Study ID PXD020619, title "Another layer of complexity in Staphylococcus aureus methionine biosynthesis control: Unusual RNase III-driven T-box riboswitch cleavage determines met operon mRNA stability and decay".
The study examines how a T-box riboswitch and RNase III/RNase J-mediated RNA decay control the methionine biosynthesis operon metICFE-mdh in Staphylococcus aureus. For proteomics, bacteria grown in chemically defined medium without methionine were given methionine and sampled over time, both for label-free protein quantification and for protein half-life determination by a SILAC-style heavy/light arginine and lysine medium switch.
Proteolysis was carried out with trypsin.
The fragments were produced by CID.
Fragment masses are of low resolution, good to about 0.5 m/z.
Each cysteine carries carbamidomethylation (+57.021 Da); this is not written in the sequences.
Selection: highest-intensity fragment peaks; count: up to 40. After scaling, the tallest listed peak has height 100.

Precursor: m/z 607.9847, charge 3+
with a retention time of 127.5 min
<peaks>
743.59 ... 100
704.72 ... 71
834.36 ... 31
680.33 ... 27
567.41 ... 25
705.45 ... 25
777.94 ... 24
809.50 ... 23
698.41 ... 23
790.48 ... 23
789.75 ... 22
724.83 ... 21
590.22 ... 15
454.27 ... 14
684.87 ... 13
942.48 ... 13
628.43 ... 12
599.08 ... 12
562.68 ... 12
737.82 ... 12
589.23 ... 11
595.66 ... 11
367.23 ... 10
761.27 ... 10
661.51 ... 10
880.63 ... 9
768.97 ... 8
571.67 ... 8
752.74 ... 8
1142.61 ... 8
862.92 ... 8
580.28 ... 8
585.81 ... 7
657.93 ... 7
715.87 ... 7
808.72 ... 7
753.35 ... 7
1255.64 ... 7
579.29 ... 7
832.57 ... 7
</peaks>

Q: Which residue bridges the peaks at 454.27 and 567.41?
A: The separation is 113.14, consistent with leucine or isoleucine (L/I) at residue mass 113.08.

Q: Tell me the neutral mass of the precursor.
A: The m/z less the proton mass (1.00728), all multiplied by 3, is 1820.932 Da.

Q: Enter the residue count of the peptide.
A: Residues: 16.

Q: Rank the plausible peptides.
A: LEMPQVDEAELLEGLK[Label:13C(6)15N(2)], probability 0.99

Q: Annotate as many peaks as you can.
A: 454.27 y4, 567.41 y5, 809.50 y7, 880.63 y8, 724.83 y13++, 790.48 y14++, 698.41 b6, 942.48 b8, 1142.61 b10, 571.67 b10++, 1255.64 b11, 628.43 b11++, 684.87 b12++, 777.94 b14++, 834.36 b15++, 715.87 y13-H2O++, 768.97 b14-H2O++, 562.68 y10++ or b10-H2O++, 680.33 b6-H2O or y6

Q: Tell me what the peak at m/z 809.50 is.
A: Identity of m/z 809.50: y7 - the last 7 residues (ELLEGLK), charge 1+.

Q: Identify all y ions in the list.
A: y4, y5, y7, y8, y13 and y14.

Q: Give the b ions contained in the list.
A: b6, b8, b10, b11, b12, b14 and b15.

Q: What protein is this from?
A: Probable branched-chain-amino-acid aminotransferase (ilvE, P63512), residues 101 to 116.